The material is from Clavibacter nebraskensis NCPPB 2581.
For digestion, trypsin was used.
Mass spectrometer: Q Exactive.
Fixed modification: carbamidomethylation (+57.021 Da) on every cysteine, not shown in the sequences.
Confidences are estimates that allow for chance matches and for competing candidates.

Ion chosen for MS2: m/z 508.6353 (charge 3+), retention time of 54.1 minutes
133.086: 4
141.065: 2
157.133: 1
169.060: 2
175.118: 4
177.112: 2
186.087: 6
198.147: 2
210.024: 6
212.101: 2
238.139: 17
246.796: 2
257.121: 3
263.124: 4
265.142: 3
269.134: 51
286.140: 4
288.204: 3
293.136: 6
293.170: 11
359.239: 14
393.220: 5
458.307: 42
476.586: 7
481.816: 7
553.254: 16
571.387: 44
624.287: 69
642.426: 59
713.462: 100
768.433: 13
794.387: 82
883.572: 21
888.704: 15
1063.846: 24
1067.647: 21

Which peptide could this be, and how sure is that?
1) GQAVTPSAVAAIVALR (very strong)

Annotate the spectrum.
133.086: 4 ?
141.065: 2 ?
157.133: 1 ?
169.060: 2 b2-NH3
175.118: 4 y1
177.112: 2 ?
186.087: 6 b2
198.147: 2 ?
210.024: 6 ?
212.101: 2 ?
238.139: 17 ?
246.796: 2 ?
257.121: 3 b3
263.124: 4 ?
265.142: 3 ?
269.134: 51 ?
286.140: 4 TPS internal
288.204: 3 y2
293.136: 6 ?
293.170: 11 ?
359.239: 14 y3
393.220: 5 ?
458.307: 42 y4
476.586: 7 ?
481.816: 7 ?
553.254: 16 ?
571.387: 44 y5
624.287: 69 b7-NH3
642.426: 59 y6
713.462: 100 y7
768.433: 13 ?
794.387: 82 ?
883.572: 21 y9
888.704: 15 ?
1063.846: 24 ?
1067.647: 21 y11